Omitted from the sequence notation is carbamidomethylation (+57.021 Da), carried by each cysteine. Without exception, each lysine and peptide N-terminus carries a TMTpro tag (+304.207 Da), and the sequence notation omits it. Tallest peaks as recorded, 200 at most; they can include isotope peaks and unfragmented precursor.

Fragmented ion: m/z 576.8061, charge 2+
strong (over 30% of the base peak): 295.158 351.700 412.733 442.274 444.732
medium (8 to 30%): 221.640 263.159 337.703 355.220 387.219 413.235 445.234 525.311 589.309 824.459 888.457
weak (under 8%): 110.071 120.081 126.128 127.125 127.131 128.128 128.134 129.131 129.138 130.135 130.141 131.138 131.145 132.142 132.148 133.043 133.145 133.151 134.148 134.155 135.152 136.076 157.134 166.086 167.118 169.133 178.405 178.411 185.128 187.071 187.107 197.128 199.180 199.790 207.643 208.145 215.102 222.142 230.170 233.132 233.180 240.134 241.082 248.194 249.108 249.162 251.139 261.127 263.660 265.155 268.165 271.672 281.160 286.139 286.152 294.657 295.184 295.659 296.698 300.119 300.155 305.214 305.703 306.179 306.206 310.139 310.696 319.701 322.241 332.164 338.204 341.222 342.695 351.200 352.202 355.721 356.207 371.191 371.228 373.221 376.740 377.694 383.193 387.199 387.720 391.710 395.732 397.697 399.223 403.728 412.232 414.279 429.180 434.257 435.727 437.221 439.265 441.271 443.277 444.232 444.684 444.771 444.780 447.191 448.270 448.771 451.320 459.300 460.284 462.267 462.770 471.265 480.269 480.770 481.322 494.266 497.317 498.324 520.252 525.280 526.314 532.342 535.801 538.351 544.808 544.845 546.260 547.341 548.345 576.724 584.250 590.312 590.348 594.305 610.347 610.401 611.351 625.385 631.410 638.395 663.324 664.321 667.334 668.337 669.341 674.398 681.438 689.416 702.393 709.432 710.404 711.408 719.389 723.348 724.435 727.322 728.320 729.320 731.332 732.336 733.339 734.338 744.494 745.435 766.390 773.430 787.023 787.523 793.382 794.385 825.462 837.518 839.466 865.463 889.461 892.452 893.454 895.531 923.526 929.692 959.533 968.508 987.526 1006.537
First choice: HM(+15.99)LADVF
How sure: 99%
PTMs: oxidation on M2 | Formula: C46[13C]7H82N10[15N]2O14S | Monoisotopic mass: 1151.5970 Da | Precursor mass error: +0.6 ppm | Matched intensity: 41% | Protein match: Translin-associated protein X (TSNAX, Q99598) | Protein positions: 270-276 | Neutral mass: 1151.598 Da
Annotated peaks:
mz,ion
110.07,imm. H
120.08,imm. F
126.13,tag reporter
127.13,tag reporter
127.13,tag reporter
128.13,tag reporter
128.13,tag reporter
129.13,tag reporter
129.14,tag reporter
130.14,tag reporter
130.14,tag reporter
131.14,tag reporter
131.15,tag reporter
132.14,tag reporter
132.15,tag reporter
133.15,tag reporter
133.15,tag reporter
134.15,tag reporter
134.16,tag reporter
135.15,tag reporter
166.09,y1
265.16,y2
286.14,internal ADV
300.16,internal LAD
305.21,cleaved tag
332.16,internal M(+15.99)LA
387.22,b4^2
387.72,b4^2 iso1
399.22,internal LADV
414.28,a1
435.73,b5-H2O^2
442.27,b1
443.28,b1 iso1
444.73,b5^2
445.23,b5^2 iso1
447.19,internal M(+15.99)LAD
494.27,b6^2
525.31,b2-CH4SO
526.31,b2-CH4SO iso1
544.81,prec-CH4SO^2
589.31,b2
590.31,b2 iso1
638.40,b3-CH4SO
674.40,a3
702.39,b3
709.43,b4-CH4SO
745.44,a4
773.43,b4
824.46,b5-CH4SO
825.46,b5-CH4SO iso1
888.46,b5
889.46,b5 iso1
923.53,b6-CH4SO
959.53,a6
987.53,b6

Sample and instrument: Sample origin: Homo sapiens. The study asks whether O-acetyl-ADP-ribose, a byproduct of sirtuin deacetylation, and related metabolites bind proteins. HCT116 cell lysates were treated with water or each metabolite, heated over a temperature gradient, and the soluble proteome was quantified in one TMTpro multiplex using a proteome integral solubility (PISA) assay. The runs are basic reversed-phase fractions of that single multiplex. Sample conditions: strain: HCT116; material: cell lysate; extract: soluble fraction after 48-58 °C heat gradient; multiplexed treatments: water control, O-acetyl-ADP-ribose, ADP-ribose, nicotinamide, NAD, AMP (1 mM each). Proteins were digested with trypsin. Instrument and fragmentation method: Orbitrap Fusion Lumos, HCD.